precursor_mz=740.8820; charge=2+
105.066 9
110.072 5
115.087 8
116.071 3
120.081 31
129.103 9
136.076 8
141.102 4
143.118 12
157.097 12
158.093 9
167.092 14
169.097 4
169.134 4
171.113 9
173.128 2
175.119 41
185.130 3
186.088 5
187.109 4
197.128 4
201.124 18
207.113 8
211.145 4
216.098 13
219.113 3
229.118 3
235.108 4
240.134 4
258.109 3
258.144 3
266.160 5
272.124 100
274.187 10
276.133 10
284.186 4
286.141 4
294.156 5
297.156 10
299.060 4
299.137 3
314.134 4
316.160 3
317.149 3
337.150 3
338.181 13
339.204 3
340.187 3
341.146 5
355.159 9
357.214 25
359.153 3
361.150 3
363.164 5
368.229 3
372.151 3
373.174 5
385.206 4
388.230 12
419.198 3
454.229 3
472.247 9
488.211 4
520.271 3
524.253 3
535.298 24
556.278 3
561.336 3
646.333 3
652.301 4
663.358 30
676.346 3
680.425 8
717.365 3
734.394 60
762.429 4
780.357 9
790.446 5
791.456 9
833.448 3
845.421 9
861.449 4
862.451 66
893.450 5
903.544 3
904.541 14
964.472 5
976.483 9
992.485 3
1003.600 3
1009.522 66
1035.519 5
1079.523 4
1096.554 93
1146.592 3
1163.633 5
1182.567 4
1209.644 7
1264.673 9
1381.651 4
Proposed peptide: VGDLSFQAQFNVR [0.99]
Modified residues: none; Calculated mass: 1479.7470 Da; Precursor error: +1.6 ppm; Bonds covered: 11 of 12; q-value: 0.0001; Protein match: TonB-dependent receptor (MXAN_0518, Q1DEY6); Position in protein: 548-560; Taxon: Myxococcus xanthus; Precursor neutral mass: 1479.749 Da; Order taken from the database: V1-G2
Matched peaks: imm F (120.081); a2 (129.103); b2 (157.097); y1-NH3 (158.093); int. LS-CO (173.128); y1 (175.119); int. LS (201.124); int. SF-CO (207.113); int. DL (229.118); int. SF (235.108); b3 (272.124); y2 (274.187); int. FQ (276.133); int. GDL (286.141); a4 (357.214); int. SFQ (363.164); int. GDLS (373.174); b4 (385.206); y3 (388.230); b5-H2O (454.229); y4 (535.298); y5-NH3 (646.333); y5 (663.358); y6-NH3 (717.365); y6 (734.394); y7-NH3 (845.421); y7 (862.451); y8 (1009.522); y9-NH3 (1079.523); y9 (1096.554); y10 (1209.644)

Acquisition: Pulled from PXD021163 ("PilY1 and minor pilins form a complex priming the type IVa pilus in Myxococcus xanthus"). Organism: Myxococcus xanthus DK 1622. Sample details: strain: DK1622 derivative. Proteins were digested with trypsin. Acquisition instrument: Q Exactive.